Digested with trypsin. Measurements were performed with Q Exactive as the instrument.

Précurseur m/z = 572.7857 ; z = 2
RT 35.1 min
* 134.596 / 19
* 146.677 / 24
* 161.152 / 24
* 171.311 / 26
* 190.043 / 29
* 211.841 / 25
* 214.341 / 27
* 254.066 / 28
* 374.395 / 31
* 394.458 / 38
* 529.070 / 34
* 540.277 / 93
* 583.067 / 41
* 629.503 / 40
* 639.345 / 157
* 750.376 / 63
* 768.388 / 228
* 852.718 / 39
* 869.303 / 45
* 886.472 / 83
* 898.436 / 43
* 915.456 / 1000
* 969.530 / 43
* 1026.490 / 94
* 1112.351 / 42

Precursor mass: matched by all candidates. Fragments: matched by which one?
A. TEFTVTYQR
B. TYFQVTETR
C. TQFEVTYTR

It is C, TQFEVTYTR. Matched b and y ion counts: 0 for A, 0 for B and 4 for C.

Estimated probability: 99%
Peaks accounted for: {"y4": 540.277, "y5": 639.345, "y6-H2O": 750.376, "y6": 768.388, "y7-NH3": 898.436, "y7": 915.456, "y8-NH3": 1026.490}